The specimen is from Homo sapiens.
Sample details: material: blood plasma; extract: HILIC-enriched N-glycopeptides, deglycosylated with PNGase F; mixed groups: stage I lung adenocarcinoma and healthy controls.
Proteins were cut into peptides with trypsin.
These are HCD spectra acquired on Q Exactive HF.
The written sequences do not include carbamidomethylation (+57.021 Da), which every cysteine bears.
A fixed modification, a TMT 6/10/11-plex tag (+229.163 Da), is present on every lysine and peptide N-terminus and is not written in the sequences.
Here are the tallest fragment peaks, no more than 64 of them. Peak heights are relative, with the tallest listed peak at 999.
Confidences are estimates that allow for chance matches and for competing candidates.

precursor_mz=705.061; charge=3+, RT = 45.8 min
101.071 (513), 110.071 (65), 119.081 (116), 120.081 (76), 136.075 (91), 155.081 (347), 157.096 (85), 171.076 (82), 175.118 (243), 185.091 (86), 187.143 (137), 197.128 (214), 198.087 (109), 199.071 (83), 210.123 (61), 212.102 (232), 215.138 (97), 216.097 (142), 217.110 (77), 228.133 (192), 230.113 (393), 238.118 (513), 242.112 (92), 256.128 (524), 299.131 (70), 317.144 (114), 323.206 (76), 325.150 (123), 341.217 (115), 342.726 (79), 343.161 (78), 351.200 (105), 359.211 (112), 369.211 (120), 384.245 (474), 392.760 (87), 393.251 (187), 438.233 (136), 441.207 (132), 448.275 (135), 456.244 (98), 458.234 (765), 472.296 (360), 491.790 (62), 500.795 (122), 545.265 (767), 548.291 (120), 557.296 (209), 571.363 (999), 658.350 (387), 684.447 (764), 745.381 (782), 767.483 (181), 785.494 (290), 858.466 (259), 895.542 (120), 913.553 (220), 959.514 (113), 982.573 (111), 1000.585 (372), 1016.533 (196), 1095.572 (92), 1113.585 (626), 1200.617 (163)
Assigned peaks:
- 175.118: y1
- 458.234: y4
- 545.265: y5
- 658.350: y6
- 745.381: y7
- 858.466: y8
- 959.514: y9
- 1016.533: y10
- 1113.585: y11
- 557.296: y11++
- 1200.617: y12
- 359.211: b1
- 472.296: b2
- 571.363: b3
- 684.447: b4
- 785.494: b5
- 913.553: b6
- 1000.585: b7
- 441.207: y4-NH3
- 1095.572: y11-H2O
- 548.291: y11-H2O++
- 767.483: b5-H2O
- 895.542: b6-H2O
- 982.573: b7-H2O
- 155.081: int PG
- 157.096: int SP-CO
- 185.091: int SP
- 187.143: int LT-CO
- 197.128: int LT-H2O
- 198.087: int QS-H2O
- 212.102: int TQ-H2O
- 215.138: int LT
- 216.097: int QS
- 230.113: int TQ
- 238.118: int PGT-H2O
- 242.112: int SPG
- 256.128: int PGT
- 299.131: int TQS-H2O
- 317.144: int TQS
- 343.161: int SPGT
- 369.211: int PGTL
- 456.244: int PGTLS
- 101.071: imm(Q)
Ranked matches:
1. EIVLTQSPGTLSLSPGER (confidence 99%)
Mods: only the fixed ones; Molecular formula: C89[13C]4H158N23[15N]O31; Share of listed intensity explained: 83%; Bond coverage: 15 of 17; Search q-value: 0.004; From protein: Immunoglobulin kappa variable 3-20 (IGKV3-20, P01619); Taxon: Homo sapiens; Precursor neutral mass: 2112.161 Da; Peptide ends: one end was not made by the enzyme; Order taken from the database: P15-E17